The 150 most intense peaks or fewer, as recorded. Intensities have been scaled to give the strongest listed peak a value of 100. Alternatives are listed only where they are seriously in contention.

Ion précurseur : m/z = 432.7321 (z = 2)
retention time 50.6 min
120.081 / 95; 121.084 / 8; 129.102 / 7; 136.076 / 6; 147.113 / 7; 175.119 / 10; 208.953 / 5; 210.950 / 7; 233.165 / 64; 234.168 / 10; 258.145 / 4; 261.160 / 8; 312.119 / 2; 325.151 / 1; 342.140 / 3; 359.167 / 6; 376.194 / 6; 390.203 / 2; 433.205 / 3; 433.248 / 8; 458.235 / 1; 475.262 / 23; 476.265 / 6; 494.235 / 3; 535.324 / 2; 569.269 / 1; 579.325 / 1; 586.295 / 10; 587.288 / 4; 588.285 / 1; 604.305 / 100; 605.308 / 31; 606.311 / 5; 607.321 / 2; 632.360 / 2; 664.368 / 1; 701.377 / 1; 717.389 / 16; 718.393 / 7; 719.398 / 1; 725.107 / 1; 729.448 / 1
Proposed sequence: FIEVNSR
Confidence in the match: 0.99
Modifications: none; Chemical formula: C38H61N11O12; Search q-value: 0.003; Taxon: Homo sapiens; Observed mass: 863.450 Da; Residues whose order the peaks leave open: N5-S6
Peak identities: 120.081 Imm-F, 121.084 Imm-F iso1, 175.119 y1, 233.165 a2, 234.168 a2 iso1, 261.160 b2, 359.167 y3-17, 376.194 y3, 390.203 b3, 458.235 y4-17, 475.262 y4, 476.265 y4 iso1, 604.305 y5, 605.308 y5 iso1, 606.311 y5 iso2, 717.389 y6, 718.393 y6 iso1, 719.398 y6 iso2

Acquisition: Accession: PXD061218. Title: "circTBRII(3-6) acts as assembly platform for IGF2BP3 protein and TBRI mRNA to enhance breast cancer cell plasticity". The sample was prepared from Homo sapiens. Sample conditions: strain: MDA-MB-231; material: cell lysate; extract: RNA pull-down with biotinylated antisense probe, on-bead tryptic digest. For digestion, trypsin was used. Instrument and fragmentation method: Orbitrap Exploris 480, HCD.